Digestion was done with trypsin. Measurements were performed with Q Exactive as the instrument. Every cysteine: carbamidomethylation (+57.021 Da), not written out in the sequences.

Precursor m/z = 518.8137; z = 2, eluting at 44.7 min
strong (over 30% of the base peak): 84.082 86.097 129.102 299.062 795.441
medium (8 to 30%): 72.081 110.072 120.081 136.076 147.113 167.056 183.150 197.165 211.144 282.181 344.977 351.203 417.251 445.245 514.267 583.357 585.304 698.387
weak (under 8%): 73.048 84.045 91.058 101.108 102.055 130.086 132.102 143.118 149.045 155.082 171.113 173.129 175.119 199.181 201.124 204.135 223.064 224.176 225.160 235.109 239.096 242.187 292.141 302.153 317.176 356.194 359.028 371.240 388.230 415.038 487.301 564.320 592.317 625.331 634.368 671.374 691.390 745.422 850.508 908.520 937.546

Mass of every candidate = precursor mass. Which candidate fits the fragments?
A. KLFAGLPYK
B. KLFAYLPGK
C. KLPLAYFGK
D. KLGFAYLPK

The answer is KLPLAYFGK, option C.

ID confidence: 0.99
Fragment annotation:
84.082 → K-NH3 immonium
86.097 → L/I immonium
101.108 → a1
120.081 → F immonium
129.102 → y1-H2O
130.086 → y1-NH3
136.076 → Y immonium
147.113 → y1
204.135 → y2
224.176 → b2-H2O
225.160 → b2-NH3
242.187 → b2
282.181 → PLA internal
351.203 → y3
417.251 → b7^2
445.245 → PLAY internal
514.267 → y4
585.304 → y5
592.317 → PLAYF internal
698.387 → y6
795.441 → y7
908.520 → y8